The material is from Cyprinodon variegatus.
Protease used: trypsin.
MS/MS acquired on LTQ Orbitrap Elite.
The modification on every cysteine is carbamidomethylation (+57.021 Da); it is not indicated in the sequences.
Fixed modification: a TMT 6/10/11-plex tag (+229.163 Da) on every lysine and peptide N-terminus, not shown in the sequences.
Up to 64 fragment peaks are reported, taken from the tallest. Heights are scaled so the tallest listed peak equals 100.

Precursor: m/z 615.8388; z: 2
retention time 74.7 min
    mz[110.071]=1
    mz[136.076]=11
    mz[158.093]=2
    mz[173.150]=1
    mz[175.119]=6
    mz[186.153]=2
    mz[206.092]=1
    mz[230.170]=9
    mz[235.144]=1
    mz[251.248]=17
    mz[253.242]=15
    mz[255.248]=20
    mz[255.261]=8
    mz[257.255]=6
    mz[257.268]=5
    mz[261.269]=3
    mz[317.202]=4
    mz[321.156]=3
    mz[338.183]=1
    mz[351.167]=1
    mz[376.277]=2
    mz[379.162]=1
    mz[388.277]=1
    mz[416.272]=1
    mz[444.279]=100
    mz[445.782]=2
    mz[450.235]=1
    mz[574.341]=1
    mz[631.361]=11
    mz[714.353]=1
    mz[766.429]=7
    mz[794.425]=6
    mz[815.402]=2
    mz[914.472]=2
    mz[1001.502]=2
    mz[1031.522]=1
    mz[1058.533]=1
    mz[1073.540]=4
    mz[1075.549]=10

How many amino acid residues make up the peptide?
It has 9 residues.

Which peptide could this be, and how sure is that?
SVTGGYVYR, 99%

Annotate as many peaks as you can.
136.076 immonium Y | 158.093 y(1)-NH3 | 175.119 y(1) | 230.170 whole tag | 317.202 b(1) | 321.156 y(2)-NH3 | 338.183 y(2) | 388.277 a(2) | 416.272 b(2) | 574.341 b(4) | 631.361 b(5) | 714.353 y(6) | 766.429 a(6) | 794.425 b(6) | 815.402 y(7) | 914.472 y(8)

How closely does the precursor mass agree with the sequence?
The error is +1.9 ppm relative to the theoretical m/z of 615.8376.